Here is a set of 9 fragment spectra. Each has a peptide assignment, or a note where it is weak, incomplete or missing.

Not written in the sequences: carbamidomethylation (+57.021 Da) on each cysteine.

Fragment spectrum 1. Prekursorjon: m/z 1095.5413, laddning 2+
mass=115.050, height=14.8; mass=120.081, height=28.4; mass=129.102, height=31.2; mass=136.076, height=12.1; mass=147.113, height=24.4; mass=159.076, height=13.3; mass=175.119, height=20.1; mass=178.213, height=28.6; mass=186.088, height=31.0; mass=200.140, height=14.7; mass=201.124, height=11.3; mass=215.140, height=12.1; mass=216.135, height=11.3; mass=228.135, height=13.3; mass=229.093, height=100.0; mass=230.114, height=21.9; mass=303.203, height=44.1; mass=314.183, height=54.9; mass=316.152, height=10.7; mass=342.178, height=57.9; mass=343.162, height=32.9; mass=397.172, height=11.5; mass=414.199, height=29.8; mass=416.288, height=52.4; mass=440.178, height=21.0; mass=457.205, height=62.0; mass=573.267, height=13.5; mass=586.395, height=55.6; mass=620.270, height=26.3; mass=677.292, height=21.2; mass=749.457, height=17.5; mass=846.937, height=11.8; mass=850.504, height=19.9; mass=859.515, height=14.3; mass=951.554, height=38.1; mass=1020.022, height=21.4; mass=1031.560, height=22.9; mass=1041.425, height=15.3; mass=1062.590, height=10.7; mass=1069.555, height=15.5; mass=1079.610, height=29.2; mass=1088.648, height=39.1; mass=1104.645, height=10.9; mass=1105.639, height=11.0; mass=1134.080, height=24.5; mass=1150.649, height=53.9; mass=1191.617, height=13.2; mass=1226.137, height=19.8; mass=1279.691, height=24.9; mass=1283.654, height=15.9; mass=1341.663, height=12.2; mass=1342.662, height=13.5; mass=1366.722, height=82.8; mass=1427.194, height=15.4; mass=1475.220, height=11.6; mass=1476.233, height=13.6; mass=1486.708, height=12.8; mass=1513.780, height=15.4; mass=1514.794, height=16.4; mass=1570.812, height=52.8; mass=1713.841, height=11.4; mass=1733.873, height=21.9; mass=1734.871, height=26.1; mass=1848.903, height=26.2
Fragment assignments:
| m/z | ion |
|---|---|
| 147.113 | y1+ |
| 303.203 | y3+ |
| 416.288 | y4+ |
| 586.395 | y6+ |
| 749.457 | y7+ |
| 850.504 | y8+ |
| 951.554 | y9+ |
| 1079.610 | y10+ |
| 1150.649 | y11+ |
| 1279.691 | y12+ |
| 1366.722 | y13+ |
| 1513.780 | y14+ |
| 1570.812 | y15+ |
| 1733.873 | y16+ |
| 1848.903 | y17+ |
| 129.102 | y1-H2O+ |
| 1062.590 | y10-NH3+ |
| 230.114 | QT internal |
| 120.081 | imm F |
| 136.076 | imm Y |
| 1514.794 | y14+ isotope |
| 1734.871 | y16+ isotope |
Likeliest peptide: [+42.0106]-AN[+0.9840]IDYGFSEAQTTYGIIGVK
Est. probability: 0.90
Bonds covered: 15 of 19
Precursor neutral mass: 2189.068 Da

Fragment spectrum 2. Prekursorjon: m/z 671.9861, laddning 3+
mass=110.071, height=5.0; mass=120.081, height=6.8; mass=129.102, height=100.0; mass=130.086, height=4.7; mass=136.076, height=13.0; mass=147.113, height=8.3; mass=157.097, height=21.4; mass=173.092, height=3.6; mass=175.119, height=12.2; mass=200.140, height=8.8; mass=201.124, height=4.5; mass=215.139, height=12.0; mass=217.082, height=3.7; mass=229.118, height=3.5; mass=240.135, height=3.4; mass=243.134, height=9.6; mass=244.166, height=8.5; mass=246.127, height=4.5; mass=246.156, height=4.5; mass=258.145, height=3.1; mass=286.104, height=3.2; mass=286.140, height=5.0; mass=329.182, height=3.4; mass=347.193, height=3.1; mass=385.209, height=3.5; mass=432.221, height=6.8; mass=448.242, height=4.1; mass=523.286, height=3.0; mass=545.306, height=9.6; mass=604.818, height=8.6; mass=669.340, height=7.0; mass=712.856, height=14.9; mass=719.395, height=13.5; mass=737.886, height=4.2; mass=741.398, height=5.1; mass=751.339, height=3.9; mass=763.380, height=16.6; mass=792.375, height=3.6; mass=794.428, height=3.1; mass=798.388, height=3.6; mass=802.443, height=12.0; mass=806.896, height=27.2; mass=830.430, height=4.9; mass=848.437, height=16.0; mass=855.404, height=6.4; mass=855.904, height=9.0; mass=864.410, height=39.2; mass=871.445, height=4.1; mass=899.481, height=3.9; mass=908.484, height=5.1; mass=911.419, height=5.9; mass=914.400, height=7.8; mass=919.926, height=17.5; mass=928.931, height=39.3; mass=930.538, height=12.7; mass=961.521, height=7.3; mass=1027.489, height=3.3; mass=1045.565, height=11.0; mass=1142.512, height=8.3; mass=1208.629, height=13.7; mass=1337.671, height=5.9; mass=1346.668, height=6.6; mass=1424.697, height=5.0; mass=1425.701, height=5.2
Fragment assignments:
| m/z | ion |
|---|---|
| 175.119 | y1+ |
| 432.221 | y3+ |
| 545.306 | y4+ |
| 802.443 | y6+ |
| 930.538 | y7+ |
| 1045.565 | y8+ |
| 523.286 | y8++ |
| 1208.629 | y9+ |
| 604.818 | y9++ |
| 1337.671 | y10+ |
| 669.340 | y10++ |
| 1424.697 | y11+ |
| 712.856 | y11++ |
| 763.380 | y12++ |
| 806.896 | y13++ |
| 864.410 | y14++ |
| 928.931 | y15++ |
| 798.388 | y13-NH3++ |
| 855.404 | y14-H2O++ |
| 855.904 | y14-NH3++ |
| 919.926 | y15-H2O++ |
| 217.082 | SE internal |
| 240.135 | KE-H2O internal |
| 258.145 | KE internal |
| 136.076 | imm Y |
| 1425.701 | y11+ isotope |
Likeliest peptide: [+42.0106]-IEDSTSEYDKEKLQER as its M+2 isotope
Est. probability: 0.99
Bonds covered: 13 of 15
Precursor neutral mass: 2012.936 Da (M+2 peak)

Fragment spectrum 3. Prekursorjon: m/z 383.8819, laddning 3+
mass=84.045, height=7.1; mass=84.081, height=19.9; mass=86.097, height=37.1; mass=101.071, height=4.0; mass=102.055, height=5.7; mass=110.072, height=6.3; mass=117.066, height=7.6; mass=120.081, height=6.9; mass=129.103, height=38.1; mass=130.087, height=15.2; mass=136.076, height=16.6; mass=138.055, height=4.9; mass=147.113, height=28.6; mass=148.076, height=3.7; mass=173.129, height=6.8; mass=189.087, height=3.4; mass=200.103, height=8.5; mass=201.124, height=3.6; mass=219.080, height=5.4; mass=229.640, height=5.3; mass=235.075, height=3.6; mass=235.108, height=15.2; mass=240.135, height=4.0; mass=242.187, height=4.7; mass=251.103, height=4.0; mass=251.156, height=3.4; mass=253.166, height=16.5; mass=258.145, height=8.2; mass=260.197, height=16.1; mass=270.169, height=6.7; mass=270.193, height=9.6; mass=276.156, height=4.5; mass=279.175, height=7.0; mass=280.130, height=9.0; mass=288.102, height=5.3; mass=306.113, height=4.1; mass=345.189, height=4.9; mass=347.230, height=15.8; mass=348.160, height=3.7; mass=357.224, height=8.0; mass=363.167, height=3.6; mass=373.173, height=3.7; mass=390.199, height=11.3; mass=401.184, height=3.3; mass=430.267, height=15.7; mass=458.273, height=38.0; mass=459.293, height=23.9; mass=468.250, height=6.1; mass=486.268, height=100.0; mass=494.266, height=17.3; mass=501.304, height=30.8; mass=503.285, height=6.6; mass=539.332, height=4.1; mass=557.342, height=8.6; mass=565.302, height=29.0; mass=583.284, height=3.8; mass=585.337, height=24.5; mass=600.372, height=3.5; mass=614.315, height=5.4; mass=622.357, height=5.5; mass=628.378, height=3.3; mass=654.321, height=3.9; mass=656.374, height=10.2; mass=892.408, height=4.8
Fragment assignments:
| m/z | ion |
|---|---|
| 147.113 | y1+ |
| 260.197 | y2+ |
| 347.230 | y3+ |
| 494.266 | y4+ |
| 565.302 | y5+ |
| 270.193 | b2+ |
| 357.224 | b3+ |
| 486.268 | b4+ |
| 585.337 | b5+ |
| 656.374 | b6+ |
| 129.103 | y1-H2O+ |
| 130.087 | y1-NH3+ |
| 242.187 | y2-H2O+ |
| 430.267 | y4-CH4SO+ |
| 501.304 | y5-CH4SO+ |
| 600.372 | y6-CH4SO+ |
| 253.166 | b2-NH3+ |
| 458.273 | a4+ |
| 557.342 | a5+ |
| 628.378 | a6+ |
| 173.129 | SI-CO internal |
| 201.124 | SI internal |
| 219.080 | AM[+15.9949] internal |
| 235.075 | M[+15.9949]S internal |
| 288.102 | AM[+15.9949]S-H2O internal |
| 306.113 | AM[+15.9949]S internal |
| 348.160 | M[+15.9949]SI internal |
| 84.045 | imm E-H2O |
| 84.081 | imm K-NH3 |
| 86.097 | imm L/I |
| 102.055 | imm E |
Likeliest peptide: LRSEVAM[+15.9949]SIK
Est. probability: 0.99
Bonds covered: 8 of 9
Precursor neutral mass: 1148.624 Da

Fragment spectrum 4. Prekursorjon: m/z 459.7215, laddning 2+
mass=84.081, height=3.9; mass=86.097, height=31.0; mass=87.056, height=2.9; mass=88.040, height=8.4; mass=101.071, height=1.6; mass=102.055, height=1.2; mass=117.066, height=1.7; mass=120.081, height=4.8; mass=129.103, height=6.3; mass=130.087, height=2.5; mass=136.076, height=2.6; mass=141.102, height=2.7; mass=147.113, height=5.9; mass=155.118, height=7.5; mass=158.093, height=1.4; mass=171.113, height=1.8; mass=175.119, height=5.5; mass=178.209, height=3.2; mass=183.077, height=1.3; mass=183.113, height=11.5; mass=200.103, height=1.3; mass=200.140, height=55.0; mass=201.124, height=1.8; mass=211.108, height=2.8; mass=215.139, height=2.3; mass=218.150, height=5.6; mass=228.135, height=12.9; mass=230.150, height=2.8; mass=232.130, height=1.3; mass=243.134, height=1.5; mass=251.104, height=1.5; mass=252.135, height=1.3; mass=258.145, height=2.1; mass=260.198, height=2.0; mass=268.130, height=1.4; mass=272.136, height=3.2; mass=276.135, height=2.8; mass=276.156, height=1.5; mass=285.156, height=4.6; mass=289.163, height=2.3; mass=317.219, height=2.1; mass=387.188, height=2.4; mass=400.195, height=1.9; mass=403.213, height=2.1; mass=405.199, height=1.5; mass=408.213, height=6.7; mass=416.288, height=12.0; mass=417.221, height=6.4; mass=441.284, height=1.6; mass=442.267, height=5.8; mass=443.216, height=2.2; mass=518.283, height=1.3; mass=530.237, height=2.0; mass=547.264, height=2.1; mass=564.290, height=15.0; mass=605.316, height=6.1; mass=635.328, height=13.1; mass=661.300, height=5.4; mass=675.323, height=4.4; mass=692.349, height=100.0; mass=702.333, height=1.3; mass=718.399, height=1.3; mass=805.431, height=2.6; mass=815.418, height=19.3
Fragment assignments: none
Likeliest peptide: unknown
Precursor neutral mass: 917.428 Da

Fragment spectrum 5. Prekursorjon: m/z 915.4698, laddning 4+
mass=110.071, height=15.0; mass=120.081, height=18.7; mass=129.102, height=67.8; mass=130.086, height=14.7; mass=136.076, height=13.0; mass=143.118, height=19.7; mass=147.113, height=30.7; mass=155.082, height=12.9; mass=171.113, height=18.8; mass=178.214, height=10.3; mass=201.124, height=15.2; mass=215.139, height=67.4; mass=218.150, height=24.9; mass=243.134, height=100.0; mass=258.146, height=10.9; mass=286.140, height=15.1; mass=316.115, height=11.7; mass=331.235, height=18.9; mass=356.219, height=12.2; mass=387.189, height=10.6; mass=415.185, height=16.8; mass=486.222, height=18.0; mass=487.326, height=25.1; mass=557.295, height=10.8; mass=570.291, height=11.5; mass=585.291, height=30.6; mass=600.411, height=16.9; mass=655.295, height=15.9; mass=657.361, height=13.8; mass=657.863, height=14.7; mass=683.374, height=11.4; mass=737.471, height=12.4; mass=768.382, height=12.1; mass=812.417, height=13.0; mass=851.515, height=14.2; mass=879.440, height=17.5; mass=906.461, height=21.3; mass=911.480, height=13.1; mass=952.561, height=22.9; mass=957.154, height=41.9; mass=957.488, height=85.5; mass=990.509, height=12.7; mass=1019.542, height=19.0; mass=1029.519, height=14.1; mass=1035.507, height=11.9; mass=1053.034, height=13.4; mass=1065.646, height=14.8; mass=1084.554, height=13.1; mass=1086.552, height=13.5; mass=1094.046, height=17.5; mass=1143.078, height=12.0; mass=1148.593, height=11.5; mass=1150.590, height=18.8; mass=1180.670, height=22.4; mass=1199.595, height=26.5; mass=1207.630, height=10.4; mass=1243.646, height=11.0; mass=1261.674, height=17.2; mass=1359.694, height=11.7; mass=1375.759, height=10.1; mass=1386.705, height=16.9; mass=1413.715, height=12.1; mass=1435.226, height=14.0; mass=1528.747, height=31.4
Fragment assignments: none
Likeliest peptide: unidentified
Precursor neutral mass: 3657.850 Da

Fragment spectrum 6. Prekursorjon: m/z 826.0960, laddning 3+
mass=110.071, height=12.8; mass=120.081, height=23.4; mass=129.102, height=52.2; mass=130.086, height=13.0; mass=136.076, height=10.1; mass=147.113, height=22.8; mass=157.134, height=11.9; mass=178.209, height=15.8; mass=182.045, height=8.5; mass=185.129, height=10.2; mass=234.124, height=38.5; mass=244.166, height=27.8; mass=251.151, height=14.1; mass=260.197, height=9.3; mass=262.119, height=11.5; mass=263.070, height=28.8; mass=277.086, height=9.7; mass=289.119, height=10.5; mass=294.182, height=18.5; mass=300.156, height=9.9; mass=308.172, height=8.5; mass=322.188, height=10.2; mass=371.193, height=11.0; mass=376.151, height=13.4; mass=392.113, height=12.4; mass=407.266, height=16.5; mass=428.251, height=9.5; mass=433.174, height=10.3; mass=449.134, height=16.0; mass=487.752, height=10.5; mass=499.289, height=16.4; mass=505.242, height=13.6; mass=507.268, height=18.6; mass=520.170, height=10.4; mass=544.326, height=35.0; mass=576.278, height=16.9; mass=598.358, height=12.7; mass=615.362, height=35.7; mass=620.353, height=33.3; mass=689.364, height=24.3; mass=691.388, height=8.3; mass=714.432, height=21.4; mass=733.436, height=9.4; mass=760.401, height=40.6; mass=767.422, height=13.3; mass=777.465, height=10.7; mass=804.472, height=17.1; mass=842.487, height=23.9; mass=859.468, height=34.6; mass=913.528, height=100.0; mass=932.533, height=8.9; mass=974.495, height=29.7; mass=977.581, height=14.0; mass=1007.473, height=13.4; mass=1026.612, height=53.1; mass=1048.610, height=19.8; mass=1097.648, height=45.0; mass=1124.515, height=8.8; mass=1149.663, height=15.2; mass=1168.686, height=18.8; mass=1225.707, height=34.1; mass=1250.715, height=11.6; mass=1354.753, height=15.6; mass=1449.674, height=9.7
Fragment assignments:
| m/z | ion |
|---|---|
| 147.113 | y1+ |
| 294.182 | y2+ |
| 407.266 | y3+ |
| 544.326 | y4+ |
| 615.362 | y5+ |
| 714.432 | y6+ |
| 842.487 | y7+ |
| 913.528 | y8+ |
| 1026.612 | y9+ |
| 1097.648 | y10+ |
| 1168.686 | y11+ |
| 1225.707 | y12+ |
| 1354.753 | y13+ |
| 262.119 | b2+ |
| 505.242 | b4+ |
| 576.278 | b5+ |
| 689.364 | b6+ |
| 760.401 | b7+ |
| 859.468 | b8+ |
| 974.495 | b9+ |
| 487.752 | b9++ |
| 1449.674 | b14+ |
| 129.102 | y1-H2O+ |
| 130.086 | y1-NH3+ |
| 234.124 | a2+ |
| 157.134 | AL-CO internal |
| 185.129 | AL internal |
| 251.151 | HI internal |
| 263.070 | DM[+15.9949] internal |
| 277.086 | M[+15.9949]E internal |
| 300.156 | DAL internal |
| 308.172 | VAH internal |
| 322.188 | AHI internal |
| 371.193 | DALA internal |
| 392.113 | DM[+15.9949]E internal |
| 428.251 | KDAL internal |
| 433.174 | AVDM[+15.9949] internal |
| 449.134 | DM[+15.9949]EG internal |
| 110.071 | imm H |
| 120.081 | imm F |
Likeliest peptide: NFKDALAVDM[+15.9949]EGAAIAQVAHIFK as its M+1 isotope
Est. probability: 0.99
Bonds covered: 20 of 22
Precursor neutral mass: 2475.266 Da (M+1 peak)

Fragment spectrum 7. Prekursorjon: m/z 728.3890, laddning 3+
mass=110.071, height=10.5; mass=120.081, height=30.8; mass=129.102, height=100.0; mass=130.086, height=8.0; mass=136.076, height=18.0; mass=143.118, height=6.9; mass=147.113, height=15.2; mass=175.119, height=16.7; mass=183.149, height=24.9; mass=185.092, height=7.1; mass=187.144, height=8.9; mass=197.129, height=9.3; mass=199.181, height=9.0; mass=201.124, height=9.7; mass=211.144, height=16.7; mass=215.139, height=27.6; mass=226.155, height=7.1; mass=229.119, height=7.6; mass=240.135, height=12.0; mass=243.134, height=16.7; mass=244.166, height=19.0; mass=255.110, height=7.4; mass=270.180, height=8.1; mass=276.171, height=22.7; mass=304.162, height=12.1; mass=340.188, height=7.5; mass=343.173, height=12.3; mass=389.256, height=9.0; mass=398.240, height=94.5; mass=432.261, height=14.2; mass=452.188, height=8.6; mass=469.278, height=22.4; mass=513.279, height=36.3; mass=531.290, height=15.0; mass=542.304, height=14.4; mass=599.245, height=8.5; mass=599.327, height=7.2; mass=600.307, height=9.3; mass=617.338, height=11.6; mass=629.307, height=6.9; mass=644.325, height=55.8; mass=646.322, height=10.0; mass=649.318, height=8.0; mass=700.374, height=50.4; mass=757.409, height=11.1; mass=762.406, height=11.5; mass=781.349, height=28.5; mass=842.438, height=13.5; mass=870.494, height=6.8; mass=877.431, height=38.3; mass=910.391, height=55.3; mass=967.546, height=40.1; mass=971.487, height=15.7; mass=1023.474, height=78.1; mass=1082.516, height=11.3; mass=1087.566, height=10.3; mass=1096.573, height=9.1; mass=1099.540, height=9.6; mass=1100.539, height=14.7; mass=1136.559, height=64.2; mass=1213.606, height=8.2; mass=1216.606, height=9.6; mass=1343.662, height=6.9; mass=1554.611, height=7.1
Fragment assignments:
| m/z | ion |
|---|---|
| 147.113 | y1+ |
| 244.166 | y2+ |
| 644.325 | y6+ |
| 757.409 | y7+ |
| 870.494 | y8+ |
| 967.546 | y9+ |
| 649.318 | b5+ |
| 762.406 | b6+ |
| 877.431 | b7+ |
| 1087.566 | b9+ |
| 1216.606 | b10+ |
| 129.102 | y1-H2O+ |
| 130.086 | y1-NH3+ |
| 226.155 | y2-H2O+ |
| 340.188 | PIE internal |
| 136.076 | imm Y |
Likeliest peptide: KYEDLIN[+0.9840]PIEPIIPSESPK
Est. probability: 0.99
Bonds covered: 10 of 18
Precursor neutral mass: 2182.145 Da

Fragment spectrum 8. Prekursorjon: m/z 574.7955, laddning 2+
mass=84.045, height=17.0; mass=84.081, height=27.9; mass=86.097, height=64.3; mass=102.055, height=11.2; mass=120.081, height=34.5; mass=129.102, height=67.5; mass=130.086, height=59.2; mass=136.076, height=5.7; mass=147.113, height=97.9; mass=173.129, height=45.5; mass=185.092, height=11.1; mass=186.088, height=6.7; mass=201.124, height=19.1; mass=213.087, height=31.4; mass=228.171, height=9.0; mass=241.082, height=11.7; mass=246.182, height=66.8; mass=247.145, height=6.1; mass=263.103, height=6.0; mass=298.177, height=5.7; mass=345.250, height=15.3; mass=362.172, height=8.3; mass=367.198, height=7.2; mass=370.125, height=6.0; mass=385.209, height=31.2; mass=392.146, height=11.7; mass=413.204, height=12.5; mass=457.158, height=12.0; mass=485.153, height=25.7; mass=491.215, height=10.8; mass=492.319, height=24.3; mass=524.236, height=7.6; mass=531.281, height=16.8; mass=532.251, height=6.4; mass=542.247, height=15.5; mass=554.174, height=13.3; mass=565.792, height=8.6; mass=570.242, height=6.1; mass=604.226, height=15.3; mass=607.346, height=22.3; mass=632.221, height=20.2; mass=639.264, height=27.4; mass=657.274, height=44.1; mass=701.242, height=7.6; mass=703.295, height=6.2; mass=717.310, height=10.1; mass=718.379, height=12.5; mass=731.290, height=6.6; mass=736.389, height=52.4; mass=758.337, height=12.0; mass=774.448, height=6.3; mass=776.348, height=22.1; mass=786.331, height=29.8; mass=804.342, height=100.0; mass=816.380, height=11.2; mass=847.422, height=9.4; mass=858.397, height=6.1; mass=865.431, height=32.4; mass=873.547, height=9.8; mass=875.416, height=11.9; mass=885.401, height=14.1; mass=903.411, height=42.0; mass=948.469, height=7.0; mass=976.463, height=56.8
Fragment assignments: none
Likeliest peptide: unidentified
Precursor neutral mass: 1147.576 Da

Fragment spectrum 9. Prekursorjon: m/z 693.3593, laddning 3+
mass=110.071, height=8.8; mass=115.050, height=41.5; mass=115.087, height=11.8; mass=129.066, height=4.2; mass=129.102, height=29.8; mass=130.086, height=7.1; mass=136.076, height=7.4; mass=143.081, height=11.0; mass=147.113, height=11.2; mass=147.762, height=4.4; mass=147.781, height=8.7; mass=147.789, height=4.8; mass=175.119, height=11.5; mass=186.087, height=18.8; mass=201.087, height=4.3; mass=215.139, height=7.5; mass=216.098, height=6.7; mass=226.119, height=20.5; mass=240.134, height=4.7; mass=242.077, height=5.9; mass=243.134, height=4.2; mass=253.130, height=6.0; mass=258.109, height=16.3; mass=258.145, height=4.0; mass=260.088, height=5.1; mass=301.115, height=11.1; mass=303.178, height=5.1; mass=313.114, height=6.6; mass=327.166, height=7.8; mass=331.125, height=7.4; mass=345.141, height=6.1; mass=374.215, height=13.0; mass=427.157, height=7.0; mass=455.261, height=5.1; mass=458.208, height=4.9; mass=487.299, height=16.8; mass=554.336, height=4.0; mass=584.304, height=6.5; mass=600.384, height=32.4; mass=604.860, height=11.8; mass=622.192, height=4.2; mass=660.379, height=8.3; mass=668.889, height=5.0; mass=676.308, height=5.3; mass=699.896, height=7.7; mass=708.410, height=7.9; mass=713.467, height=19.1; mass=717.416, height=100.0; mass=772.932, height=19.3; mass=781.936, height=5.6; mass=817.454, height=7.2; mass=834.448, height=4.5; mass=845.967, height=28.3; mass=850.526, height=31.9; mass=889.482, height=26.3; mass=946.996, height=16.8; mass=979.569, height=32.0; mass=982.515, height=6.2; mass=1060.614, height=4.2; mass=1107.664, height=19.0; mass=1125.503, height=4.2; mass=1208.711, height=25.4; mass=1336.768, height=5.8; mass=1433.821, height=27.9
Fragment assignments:
| m/z | ion |
|---|---|
| 175.119 | y1+ |
| 303.178 | y2+ |
| 374.215 | y3+ |
| 487.299 | y4+ |
| 600.384 | y5+ |
| 713.467 | y6+ |
| 850.526 | y7+ |
| 979.569 | y8+ |
| 1107.664 | y9+ |
| 554.336 | y9++ |
| 1208.711 | y10+ |
| 604.860 | y10++ |
| 1336.768 | y11+ |
| 668.889 | y11++ |
| 1433.821 | y12+ |
| 717.416 | y12++ |
| 781.936 | y13++ |
| 817.454 | y14++ |
| 845.967 | y15++ |
| 889.482 | y16++ |
| 946.996 | y17++ |
| 982.515 | y18++ |
| 660.379 | y11-NH3++ |
| 708.410 | y12-H2O++ |
| 772.932 | y13-H2O++ |
| 129.066 | GA internal |
| 201.087 | AE internal |
| 216.098 | SGA internal |
| 226.119 | PQ internal |
| 240.134 | KE-H2O internal |
| 242.077 | DSG-H2O internal |
| 258.109 | GAE internal |
| 258.145 | KE internal |
| 260.088 | DSG internal |
| 327.166 | PQT internal |
| 331.125 | ADSG internal |
| 345.141 | SGAE internal |
| 455.261 | PQTK internal |
| 584.304 | PQTKE internal |
| 110.071 | imm H |
Likeliest peptide: [+42.0106]-AADSGAEPQTKEHLLLAQR as its M+1 isotope
Est. probability: 0.99
Bonds covered: 18 of 18
Precursor neutral mass: 2077.056 Da (M+1 peak)

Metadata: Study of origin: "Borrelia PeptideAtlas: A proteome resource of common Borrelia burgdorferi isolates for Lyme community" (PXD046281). In terms of species, the sample is from Borreliella burgdorferi.